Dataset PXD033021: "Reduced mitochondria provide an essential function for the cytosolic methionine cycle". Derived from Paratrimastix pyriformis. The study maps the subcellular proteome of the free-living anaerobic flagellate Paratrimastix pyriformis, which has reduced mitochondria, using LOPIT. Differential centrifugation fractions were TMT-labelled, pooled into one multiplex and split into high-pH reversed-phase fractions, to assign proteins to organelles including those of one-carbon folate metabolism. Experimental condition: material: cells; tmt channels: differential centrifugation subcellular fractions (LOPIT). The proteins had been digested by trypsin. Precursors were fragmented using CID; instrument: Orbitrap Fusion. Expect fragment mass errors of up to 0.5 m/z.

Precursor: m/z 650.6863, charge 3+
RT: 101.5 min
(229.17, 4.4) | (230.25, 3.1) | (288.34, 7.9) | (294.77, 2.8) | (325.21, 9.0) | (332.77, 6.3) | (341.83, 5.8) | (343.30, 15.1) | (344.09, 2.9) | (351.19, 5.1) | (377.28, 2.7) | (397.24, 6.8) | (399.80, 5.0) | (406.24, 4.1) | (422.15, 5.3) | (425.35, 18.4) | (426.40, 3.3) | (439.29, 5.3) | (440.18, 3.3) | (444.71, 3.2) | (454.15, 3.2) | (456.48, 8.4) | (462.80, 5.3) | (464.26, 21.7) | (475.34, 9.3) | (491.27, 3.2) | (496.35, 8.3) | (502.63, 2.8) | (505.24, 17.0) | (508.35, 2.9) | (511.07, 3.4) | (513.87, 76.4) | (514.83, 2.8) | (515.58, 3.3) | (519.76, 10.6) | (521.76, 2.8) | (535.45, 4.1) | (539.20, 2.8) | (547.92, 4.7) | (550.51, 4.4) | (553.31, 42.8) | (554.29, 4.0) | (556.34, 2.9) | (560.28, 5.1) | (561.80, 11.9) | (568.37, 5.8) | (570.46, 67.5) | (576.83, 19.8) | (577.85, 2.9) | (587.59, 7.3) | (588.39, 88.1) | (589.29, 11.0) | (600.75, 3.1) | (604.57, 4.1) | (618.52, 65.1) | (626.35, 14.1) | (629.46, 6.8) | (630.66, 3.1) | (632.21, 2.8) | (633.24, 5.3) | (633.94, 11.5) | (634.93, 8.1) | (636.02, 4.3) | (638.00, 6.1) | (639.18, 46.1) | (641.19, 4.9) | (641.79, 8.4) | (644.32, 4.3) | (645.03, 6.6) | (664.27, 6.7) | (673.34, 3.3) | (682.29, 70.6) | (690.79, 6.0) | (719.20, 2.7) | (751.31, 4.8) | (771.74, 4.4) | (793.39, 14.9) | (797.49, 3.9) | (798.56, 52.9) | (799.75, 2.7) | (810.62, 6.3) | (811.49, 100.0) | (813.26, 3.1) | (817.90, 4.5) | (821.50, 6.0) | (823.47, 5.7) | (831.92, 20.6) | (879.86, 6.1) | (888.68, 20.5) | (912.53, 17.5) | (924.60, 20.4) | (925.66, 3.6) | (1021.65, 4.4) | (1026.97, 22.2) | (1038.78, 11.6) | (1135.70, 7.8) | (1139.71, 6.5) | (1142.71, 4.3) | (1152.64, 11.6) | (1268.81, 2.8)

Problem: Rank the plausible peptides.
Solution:
- [+229.1629]-MNLPINNLEEGAHIR, near certain, 99%

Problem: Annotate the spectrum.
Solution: y2 (288.34), y3 (425.35), y4 (496.35), y5 (553.31), y7 (811.49), y7++ (406.24), y8 (924.60), y8++ (462.80), y9++ (519.76), y10 (1152.64), y10++ (576.83), b2 (475.34), b3 (588.39), b4++ (343.30), b5 (798.56), b6 (912.53), b7++ (513.87), b8 (1139.71), b8++ (570.46), b9 (1268.81), b13++ (831.92), b14++ (888.68), y12++ or y6 (682.29), y3 iso1 (426.40), y5 iso1 (554.29), b3 iso1 (589.29), b5 iso1 (799.75), y8 iso1 (925.66)

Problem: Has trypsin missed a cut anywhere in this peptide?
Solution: No site was missed.

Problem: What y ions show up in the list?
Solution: y2, y3, y4, y5, y7, y8, y9 and y10.

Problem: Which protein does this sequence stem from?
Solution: Nicotinamide nmethyltransferase (PAPYR_5036, A0ABQ8UNT9), residues 133 to 147.

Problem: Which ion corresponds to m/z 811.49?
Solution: That peak, m/z 811.49, is y7: the last 7 residues (EEGAHIR), charge 1+.